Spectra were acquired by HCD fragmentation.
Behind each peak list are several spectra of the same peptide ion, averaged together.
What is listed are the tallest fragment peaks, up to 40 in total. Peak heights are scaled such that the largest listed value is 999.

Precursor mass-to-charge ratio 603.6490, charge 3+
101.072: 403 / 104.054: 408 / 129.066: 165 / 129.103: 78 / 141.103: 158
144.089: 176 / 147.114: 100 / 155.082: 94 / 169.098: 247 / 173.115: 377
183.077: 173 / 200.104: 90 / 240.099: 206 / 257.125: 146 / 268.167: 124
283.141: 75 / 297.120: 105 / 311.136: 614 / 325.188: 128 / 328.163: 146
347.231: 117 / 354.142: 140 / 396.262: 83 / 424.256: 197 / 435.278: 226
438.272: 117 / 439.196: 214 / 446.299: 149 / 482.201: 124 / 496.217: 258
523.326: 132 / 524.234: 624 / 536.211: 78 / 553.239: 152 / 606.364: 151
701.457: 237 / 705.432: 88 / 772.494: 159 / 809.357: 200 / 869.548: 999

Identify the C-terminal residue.
K, that is, lysine.

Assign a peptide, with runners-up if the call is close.
Q[Gln->pyro-Glu]AQQGGQQMPAVGVVTVK
Confidence in the match: almost certain
Competing matches: n/a

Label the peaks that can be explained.
869.548 -> y9 | 311.136 -> b3 | 104.054 -> immonium M | 101.072 -> immonium Q | 496.217 -> b5 | 169.098 -> int. PA | 701.457 -> y7 | 435.278 -> y9++ | 439.196 -> b4 | 809.357 -> b8 | 424.256 -> int. PAVGV | 183.077 -> b2 | 772.494 -> y8 | 141.103 -> int. PA-CO | 553.239 -> b6 | 446.299 -> y4 | 257.125 -> int. QQ | 328.163 -> int. AQQ | 523.326 -> int. PAVGVV | 325.188 -> int. PAVG | 268.167 -> int. PAV | 347.231 -> y3 | 147.114 -> y1 | 155.082 -> a2 | 200.104 -> int. AQ | 129.103 -> y1-H2O | 536.211 -> b6-NH3 | 283.141 -> a3